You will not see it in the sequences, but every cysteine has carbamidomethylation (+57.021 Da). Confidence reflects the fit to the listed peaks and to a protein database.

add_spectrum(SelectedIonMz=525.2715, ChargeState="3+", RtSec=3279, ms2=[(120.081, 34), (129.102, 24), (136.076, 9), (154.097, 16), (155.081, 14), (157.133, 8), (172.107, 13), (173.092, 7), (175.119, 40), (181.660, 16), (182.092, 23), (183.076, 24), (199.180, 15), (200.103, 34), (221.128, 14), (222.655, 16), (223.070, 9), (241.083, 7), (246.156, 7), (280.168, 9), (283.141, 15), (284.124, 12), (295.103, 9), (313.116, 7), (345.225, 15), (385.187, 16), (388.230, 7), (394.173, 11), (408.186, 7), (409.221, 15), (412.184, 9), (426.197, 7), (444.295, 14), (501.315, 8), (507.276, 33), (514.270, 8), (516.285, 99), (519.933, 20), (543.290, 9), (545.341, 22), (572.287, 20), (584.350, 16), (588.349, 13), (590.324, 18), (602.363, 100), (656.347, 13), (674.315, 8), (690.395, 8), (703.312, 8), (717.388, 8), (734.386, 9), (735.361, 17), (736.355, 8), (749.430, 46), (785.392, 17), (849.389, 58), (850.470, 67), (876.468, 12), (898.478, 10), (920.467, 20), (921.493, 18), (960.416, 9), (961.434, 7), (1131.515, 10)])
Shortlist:
#1 ILSTGGM[+15.9949]LEAAHTTR, strong
Elemental formula: C65H112N20O23S
Precursor error: -0.2 ppm
Backbone bonds with an ion: 6 of 14
Protein: Quinolinate synthase (nadA, P9WJK1)
Location: 252-266
Species: Mycobacterium tuberculosis
Precursor neutral mass: 1572.793 Da
Matched peaks:
y1: 175.119
a2: 199.180
y4: 514.270
y6: 656.347
y13^2: 674.315
y7: 785.392
y8: 898.478
Looks chimeric with: QATFGTVVAR/2 at m/z 525.29, with b2 200.103, y2 246.156, y3 345.225, y4 444.295, y5 545.341, y6 602.363, y7 749.430

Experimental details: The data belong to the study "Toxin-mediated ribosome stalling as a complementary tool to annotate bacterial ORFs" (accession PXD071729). The sample was prepared from Mycobacterium tuberculosis H37Rv. The digestion used trypsin. Acquired on Orbitrap Eclipse.